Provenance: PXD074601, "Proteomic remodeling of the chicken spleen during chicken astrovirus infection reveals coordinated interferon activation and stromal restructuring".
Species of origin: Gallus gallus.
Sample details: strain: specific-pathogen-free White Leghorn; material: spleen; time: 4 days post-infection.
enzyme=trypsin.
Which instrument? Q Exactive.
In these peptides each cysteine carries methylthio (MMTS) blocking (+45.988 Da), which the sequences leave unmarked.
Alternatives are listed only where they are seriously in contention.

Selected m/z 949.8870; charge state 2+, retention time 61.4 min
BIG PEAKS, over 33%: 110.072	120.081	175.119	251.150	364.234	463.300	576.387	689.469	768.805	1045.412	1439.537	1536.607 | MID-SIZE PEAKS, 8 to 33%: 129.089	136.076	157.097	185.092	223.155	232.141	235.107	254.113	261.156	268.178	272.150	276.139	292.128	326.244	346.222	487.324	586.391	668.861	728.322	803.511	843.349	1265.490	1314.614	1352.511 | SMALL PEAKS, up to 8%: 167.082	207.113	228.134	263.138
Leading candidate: AGFSPSSGYSDDYSSTDR
Reliability: 0.99
Runners-up: none close
Molecular formula: C79H111N21O34 | Monoisotopic mass: 1897.7602 Da | Error: -0.4 ppm | Explained intensity: 48% | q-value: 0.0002 | Order not fixed by the main ion series: A1-F3, G8-Y9, S10-D11, Y13-D17
Identified fragments: 1536.607 = y14, 768.805 = y14^2+, 120.081 = imm(F), 175.119 = y1, 1045.412 = y9, 1439.537 = y13, 1265.490 = y11, 276.139 = b3, 728.322 = y6, 843.349 = y7, 1352.511 = y12, 185.092 = int(SP), 136.076 = imm(Y), 235.107 = int(FS), 157.097 = int(SP-CO), 292.128 = int(GFS), 207.113 = int(FS-CO), 167.082 = int(SP-H2O)